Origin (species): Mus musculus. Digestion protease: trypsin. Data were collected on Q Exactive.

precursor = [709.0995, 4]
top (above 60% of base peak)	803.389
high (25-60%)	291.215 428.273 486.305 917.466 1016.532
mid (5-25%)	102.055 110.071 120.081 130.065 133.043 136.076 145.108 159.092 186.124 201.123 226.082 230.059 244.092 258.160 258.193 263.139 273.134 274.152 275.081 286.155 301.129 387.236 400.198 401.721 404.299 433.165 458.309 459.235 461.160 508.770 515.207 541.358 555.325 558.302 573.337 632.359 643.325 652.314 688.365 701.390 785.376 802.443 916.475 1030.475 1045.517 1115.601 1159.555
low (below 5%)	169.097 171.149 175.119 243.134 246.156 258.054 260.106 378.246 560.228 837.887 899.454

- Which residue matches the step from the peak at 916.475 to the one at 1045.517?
  The observed gap, 129.042, agrees with the residue mass of glutamate (E), 129.043.

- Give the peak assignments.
  m/z 803.389: b6
m/z 291.215: y1
m/z 428.273: y2
m/z 917.466: y6
m/z 1016.532: y7
m/z 486.305: b3
m/z 916.475: b7
m/z 387.236: b2
m/z 159.092: imm(W)
m/z 688.365: b5
m/z 275.081: int. C[+57.0215]N
m/z 802.443: y5
m/z 1045.517: b8
m/z 461.160: int. C[+57.0215]NW
m/z 1115.601: y8
m/z 145.108: whole tag
m/z 110.071: imm(H)
m/z 508.770: y7^2
m/z 541.358: y3
m/z 133.043: imm(C(cam))
m/z 701.390: y4
m/z 573.337: b4
m/z 273.134: int. NW-CO
m/z 102.055: imm(E)
m/z 401.721: y5^2
m/z 301.129: int. NW
m/z 1159.555: b9
m/z 258.160: int. WV-CO
m/z 258.193: b1
m/z 558.302: y8^2
m/z 226.082: int. EN-H2O
m/z 459.235: y6^2
m/z 400.198: int. NWV
m/z 555.325: b4-H2O
m/z 458.309: a3
m/z 244.092: int. EN
m/z 785.376: b6-H2O
m/z 286.155: int. WV
m/z 243.134: int. LE
m/z 899.454: y6-H2O
m/z 560.228: int. VC[+57.0215]NW
m/z 260.106: int. VC[+57.0215]

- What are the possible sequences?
  [+144.1021]-LEVSDDLENVC[+57.0215]NWVVDTC[+57.0215]LHK[+144.1021]
Probability: 99%
Alternative assignments: n/a

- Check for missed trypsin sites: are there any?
  No missed cleavages.

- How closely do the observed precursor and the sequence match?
  m/z (calc) = 709.0989; error = +0.8 ppm.

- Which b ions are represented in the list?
  b1, b2, b3, b4, b5, b6, b7, b8 and b9.